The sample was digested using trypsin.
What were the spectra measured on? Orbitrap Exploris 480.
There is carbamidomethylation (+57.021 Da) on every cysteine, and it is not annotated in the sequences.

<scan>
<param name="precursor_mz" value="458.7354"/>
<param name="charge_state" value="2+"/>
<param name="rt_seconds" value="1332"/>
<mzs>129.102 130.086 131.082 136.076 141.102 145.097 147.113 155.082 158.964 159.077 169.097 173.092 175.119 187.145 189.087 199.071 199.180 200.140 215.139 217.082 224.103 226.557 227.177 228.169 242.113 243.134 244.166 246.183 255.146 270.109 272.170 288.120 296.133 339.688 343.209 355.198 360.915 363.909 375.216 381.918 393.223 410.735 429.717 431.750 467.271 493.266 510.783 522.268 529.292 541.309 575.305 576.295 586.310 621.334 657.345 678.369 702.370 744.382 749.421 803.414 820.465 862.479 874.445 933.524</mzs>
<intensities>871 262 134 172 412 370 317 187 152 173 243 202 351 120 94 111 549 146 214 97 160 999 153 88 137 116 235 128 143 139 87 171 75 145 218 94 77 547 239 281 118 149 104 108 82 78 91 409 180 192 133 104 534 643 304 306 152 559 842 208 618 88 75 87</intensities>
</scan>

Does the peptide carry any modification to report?
No, none to report.

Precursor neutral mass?
915.456 Da. Working: subtract the proton mass 1.00728 from the m/z, then multiply by 2.

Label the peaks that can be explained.
175.12 y1 | 272.17 y2 | 343.21 y3 | 529.29 y4 | 586.31 y5 | 657.35 y6 | 744.38 y7 | 173.09 b2 | 255.15 y2-NH3 | 155.08 b2-H2O | 242.11 b3-H2O | 145.10 a2

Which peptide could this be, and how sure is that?
ATSAGWAPR (near certain, 99%)

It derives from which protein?
Mnn4-regulates the mannosylphosphorylation (FOMPIDRAFT_131244, S8DLD5, Fomitopsis schrenkii), residues 233 to 241.